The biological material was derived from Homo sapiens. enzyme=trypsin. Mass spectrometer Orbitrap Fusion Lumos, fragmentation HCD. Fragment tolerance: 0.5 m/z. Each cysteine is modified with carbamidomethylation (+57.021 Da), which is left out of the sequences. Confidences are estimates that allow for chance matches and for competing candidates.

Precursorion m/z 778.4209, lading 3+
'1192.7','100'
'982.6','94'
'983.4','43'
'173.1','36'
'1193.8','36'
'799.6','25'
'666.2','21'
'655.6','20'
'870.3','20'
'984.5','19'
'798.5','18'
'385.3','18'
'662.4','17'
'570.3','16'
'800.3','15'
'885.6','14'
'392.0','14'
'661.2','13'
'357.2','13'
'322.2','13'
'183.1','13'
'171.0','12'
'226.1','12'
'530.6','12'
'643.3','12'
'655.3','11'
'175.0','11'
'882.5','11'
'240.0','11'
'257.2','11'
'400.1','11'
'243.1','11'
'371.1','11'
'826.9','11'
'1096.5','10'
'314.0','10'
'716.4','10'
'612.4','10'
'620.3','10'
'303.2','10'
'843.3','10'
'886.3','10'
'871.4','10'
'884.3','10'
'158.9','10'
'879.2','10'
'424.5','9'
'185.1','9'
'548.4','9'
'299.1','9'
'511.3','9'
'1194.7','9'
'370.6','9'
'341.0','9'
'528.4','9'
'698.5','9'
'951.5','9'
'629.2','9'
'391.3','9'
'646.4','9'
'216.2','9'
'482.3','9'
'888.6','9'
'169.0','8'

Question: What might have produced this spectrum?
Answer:
  GPKGESVGSITQPLPSSYLIFR, firm, 99%

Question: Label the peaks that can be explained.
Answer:
y2	322.2
a6	528.4
y4	548.4
y11^2+	661.2
y6	798.5
b9	799.6
y7	885.6
y8	982.6
y8 13C	983.4
y10	1192.7
y10 13C	1193.8